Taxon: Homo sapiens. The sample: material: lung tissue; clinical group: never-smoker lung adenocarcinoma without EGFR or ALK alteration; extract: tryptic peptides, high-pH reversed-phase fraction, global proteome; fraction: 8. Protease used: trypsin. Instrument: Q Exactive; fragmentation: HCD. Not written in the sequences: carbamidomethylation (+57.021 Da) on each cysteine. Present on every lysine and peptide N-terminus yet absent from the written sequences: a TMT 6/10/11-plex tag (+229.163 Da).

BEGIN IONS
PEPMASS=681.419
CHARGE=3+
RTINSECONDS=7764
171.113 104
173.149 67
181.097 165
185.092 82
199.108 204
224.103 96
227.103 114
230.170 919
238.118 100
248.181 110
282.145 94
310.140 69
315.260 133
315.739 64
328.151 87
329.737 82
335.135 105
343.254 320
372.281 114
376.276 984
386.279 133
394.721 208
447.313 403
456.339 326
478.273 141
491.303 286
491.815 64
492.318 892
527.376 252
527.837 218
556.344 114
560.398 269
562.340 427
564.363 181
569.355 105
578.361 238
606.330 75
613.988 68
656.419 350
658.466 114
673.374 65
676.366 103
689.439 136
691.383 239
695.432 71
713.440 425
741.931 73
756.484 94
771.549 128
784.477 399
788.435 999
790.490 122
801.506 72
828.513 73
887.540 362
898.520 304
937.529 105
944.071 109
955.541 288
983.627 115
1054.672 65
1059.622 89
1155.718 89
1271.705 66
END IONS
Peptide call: AKLPDATPTELAK
Est. probability: 0.99
Modified residues: only the fixed ones | Molecular formula: C84[13C]12H163N18[15N]3O26 | Theoretical neutral mass: 2041.2392 Da | Matched intensity: 43% | Bonds covered: 10 of 12 | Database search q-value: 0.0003 | From protein: Vitamin D-binding protein (GC, P02774) | Location: 428-440 | Neutral mass: 2041.235 Da | Stretches of unproven order: A1-K2, P4-D5
Identified fragments: 230.170 is cleaved tag | 310.140 is internal PTE-H2O | 328.151 is internal PTE | 329.737 is b2++ | 376.276 is y1 | 386.279 is b3++ | 447.313 is y2 | 492.318 is b5++ | 527.837 is b6++ | 560.398 is y3 | 569.355 is b7-H2O++ | 578.361 is b7++ | 658.466 is b2 | 689.439 is y4 | 741.931 is b10++ | 771.549 is b3 | 790.490 is y5 | 887.540 is y6 | 983.627 is b5 | 1054.672 is b6 | 1059.622 is y8 | 1155.718 is b7 | 1271.705 is y10